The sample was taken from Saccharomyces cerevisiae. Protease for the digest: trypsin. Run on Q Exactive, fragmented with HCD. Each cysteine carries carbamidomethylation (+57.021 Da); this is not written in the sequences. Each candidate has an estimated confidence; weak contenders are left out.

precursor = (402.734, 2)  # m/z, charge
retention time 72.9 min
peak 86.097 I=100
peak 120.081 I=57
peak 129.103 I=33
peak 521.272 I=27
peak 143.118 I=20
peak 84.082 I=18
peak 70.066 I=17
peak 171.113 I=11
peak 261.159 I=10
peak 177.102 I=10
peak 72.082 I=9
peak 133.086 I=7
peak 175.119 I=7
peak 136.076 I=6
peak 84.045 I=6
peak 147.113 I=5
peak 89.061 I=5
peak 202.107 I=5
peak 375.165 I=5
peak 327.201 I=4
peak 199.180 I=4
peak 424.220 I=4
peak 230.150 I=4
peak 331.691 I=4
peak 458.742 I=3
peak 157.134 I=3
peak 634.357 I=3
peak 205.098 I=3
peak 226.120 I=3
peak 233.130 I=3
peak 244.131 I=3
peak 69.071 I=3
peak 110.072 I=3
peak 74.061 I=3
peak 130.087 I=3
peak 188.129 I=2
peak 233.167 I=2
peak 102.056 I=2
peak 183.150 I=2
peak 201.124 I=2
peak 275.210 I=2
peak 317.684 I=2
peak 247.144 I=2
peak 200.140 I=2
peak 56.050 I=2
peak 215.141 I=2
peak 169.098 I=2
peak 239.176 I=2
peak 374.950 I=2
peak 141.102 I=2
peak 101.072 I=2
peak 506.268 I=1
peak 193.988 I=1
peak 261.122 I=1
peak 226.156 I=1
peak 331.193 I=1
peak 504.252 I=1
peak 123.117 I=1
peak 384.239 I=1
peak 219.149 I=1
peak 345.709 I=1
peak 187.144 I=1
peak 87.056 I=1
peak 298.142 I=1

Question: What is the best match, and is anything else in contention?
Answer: {"GLIPYNK": "99%"}

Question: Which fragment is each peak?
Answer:
86.097  immonium L/I
129.103  y1-H2O
521.272  y4
143.118  a2
84.082  immonium K-NH3
70.066  immonium P
171.113  b2
261.159  y2
136.076  immonium Y
147.113  y1
375.165  int PYN
424.220  y3
634.357  y5
233.130  int PY-CO
244.131  y2-NH3
130.087  y1-NH3
317.684  y5²⁺
261.122  int PY
87.056  immonium N

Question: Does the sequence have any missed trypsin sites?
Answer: Zero.